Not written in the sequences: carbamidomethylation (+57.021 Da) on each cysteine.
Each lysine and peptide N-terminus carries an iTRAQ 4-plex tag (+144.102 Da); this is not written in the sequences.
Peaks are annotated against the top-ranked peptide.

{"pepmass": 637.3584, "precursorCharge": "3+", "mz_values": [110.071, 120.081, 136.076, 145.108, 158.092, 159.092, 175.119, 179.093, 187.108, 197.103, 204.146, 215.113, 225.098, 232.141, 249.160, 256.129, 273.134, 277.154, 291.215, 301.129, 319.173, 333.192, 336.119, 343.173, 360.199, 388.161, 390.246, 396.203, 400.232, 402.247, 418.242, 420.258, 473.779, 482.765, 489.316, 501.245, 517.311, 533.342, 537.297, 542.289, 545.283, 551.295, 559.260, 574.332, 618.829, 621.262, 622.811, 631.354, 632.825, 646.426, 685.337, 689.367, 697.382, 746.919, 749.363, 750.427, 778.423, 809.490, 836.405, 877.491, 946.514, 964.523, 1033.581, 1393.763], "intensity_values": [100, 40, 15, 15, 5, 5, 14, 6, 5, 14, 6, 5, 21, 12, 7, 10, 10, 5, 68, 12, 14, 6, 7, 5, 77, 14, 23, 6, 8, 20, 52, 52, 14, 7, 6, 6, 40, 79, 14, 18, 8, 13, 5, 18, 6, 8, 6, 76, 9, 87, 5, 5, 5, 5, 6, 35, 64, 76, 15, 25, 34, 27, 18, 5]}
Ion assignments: 110.071 immonium H, 646.426 y_4, 533.342 y_3, 631.354 b_6, 809.490 y_5, 291.215 y_1, 778.423 b_7, 420.258 y_2, 418.242 b_3, 120.081 immonium F, 517.311 b_4, 750.427 a_7, 946.514 b_9-18, 964.523 b_9, 877.491 b_8, 390.246 a_3, 225.098 int. SH, 402.247 y_2-18, 1033.581 y_7, 574.332 b_5, 542.289 b_10-18^2, 145.108 tag ion, 136.076 immonium Y, 473.779 y_6^2, 319.173 b_2, 197.103 int. SH-28, 388.161 int. SHY, 551.295 b_10^2, 232.141 b_1, 301.129 int. HY, 273.134 int. HY-28, 632.825 b_11^2, 400.232 b_3-18, 249.160 int. YL-28, 489.316 a_4, 501.245 int. SHYL, 204.146 a_1, 746.919 y_12^2, 187.108 int. SV, 277.154 int. YL, 697.382 y_11^2, 1393.763 y_11, 689.367 b_12^2
Likeliest peptide: SSVVGGFVSHYLLEK
Probability: 99%
Lower-ranked matches: n/a
PTMs: only the fixed ones | Molecular formula: C83[13C]6H140N20[15N]2O24 | Monoisotopic mass: 1909.0553 Da | Precursor error: -1.0 ppm | Backbone bonds with an ion: 14 of 14 | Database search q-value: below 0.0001 | Organism: Mus musculus | Measured neutral mass: 1909.053 Da | Residues the ladder does not order: none

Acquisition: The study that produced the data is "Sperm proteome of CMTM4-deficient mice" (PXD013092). Sample species: Mus musculus. The sample: material: sperm; itraq mix: Cmtm4 knockout and wild type. The peptides come from proteins digested with trypsin. Run on Q Exactive.